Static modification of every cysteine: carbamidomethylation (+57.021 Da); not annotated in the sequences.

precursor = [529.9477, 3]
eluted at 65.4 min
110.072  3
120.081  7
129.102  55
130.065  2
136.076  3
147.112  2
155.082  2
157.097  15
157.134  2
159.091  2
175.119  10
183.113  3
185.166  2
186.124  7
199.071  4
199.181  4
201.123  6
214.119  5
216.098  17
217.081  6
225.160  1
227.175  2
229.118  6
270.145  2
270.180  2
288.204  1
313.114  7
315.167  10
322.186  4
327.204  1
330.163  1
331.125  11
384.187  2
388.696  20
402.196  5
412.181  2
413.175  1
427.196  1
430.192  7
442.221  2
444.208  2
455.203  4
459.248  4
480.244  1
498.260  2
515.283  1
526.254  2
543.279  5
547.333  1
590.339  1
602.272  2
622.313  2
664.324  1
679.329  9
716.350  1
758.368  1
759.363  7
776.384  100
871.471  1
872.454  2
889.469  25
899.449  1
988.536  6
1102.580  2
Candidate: GVLDTNVLPGYHFR
ID confidence: 99%
Chemical formula: C73H110N20O20; Mass error: +0.5 ppm; Cleavages seen: 11 of 13; From protein: Uncharacterized protein (DPMN_159604, A0A9D4IQV8); Protein positions: 449-462; Observed mass: 1586.821 Da; Order not shown by the fragments: G1-V2, D4-T5
What each peak is:
110.072  3 "Imm-H"
120.081  7 "Imm-F"
129.102  55 "a2"
130.065  2 "?"
136.076  3 "Imm-Y"
147.112  2 "?"
155.082  2 "internal PG"
157.097  15 "b2"
157.134  2 "?"
159.091  2 "?"
175.119  10 "y1"
183.113  3 "?"
185.166  2 "?"
186.124  7 "internal NV-CO"
199.071  4 "internal DT-H2O"
199.181  4 "?"
201.123  6 "internal LD-CO"
214.119  5 "internal NV"
216.098  17 "internal TN"
217.081  6 "internal DT"
225.160  1 "?"
227.175  2 "?"
229.118  6 "internal LD"
270.145  2 "?"
270.180  2 "b3"
288.204  1 "?"
313.114  7 "internal DTN-H2O"
315.167  10 "internal TNV"
322.186  4 "y2"
327.204  1 "internal NVL"
330.163  1 "?"
331.125  11 "internal DTN"
384.187  2 "?"
388.696  20 "y6²⁺"
402.196  5 "?"
412.181  2 "?"
413.175  1 "?"
427.196  1 "?"
430.192  7 "internal DTNV"
442.221  2 "y3-NH3"
444.208  2 "internal LDTN"
455.203  4 "internal PGYH"
459.248  4 "y3"
480.244  1 "?"
498.260  2 "?"
515.283  1 "?"
526.254  2 "?"
543.279  5 "y9-NH3²⁺"
547.333  1 "?"
590.339  1 "?"
602.272  2 "internal PGYHF"
622.313  2 "y4"
664.324  1 "?"
679.329  9 "y5"
716.350  1 "?"
758.368  1 "?"
759.363  7 "y6-NH3"
776.384  100 "y6"
871.471  1 "?"
872.454  2 "?"
889.469  25 "y7"
899.449  1 "?"
988.536  6 "y8"
1102.580  2 "y9"

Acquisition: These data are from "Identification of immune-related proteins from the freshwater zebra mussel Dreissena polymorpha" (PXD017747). The material is from Dreissena polymorpha. The proteins had been digested by trypsin. Instrument used: Q Exactive HF.